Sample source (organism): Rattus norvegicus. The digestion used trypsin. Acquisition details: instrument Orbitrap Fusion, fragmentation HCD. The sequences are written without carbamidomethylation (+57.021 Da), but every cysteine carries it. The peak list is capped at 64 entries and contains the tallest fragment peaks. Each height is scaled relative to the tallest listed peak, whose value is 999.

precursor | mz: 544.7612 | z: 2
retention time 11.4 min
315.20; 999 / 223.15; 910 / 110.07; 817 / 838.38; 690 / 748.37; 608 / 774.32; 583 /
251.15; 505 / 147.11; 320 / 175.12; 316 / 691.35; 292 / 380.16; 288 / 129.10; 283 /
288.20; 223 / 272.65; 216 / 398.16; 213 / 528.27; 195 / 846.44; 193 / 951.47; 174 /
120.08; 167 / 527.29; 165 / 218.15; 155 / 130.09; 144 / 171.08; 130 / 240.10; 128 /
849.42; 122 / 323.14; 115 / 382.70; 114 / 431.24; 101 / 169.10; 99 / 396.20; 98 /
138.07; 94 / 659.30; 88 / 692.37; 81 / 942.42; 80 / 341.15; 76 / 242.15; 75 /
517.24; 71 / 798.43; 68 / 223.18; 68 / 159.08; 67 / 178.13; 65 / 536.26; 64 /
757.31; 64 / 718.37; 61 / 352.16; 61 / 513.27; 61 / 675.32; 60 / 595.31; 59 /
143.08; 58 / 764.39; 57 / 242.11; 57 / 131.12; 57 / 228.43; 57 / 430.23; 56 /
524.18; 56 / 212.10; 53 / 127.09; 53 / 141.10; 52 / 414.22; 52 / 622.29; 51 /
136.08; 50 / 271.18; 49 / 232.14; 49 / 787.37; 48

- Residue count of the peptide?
  A total of 9 residues.

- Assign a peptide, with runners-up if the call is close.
  HIYNMDPAK 99%

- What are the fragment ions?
  110.07 → H immonium
129.10 → y1-H2O
130.09 → y1-NH3
136.08 → Y immonium
141.10 → internal PA-CO
147.11 → y1
169.10 → internal PA
218.15 → y2
223.15 → a2
251.15 → b2
315.20 → y3
396.20 → b3-H2O
414.22 → b3
430.23 → y4
536.26 → precursor-NH3++
659.30 → b5
675.32 → y6
757.31 → b6-NH3
774.32 → b6
838.38 → y7
942.42 → b8
951.47 → y8

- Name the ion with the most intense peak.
  The ion observed at m/z 315.20 is y3. It represents the last 3 residues (PAK), charge 1+.

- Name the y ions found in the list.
  y1, y2, y3, y4, y6, y7 and y8.

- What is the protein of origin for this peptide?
  Laminin subunit alpha-4 (Lama4, F1LTF8), residues 1018 to 1026.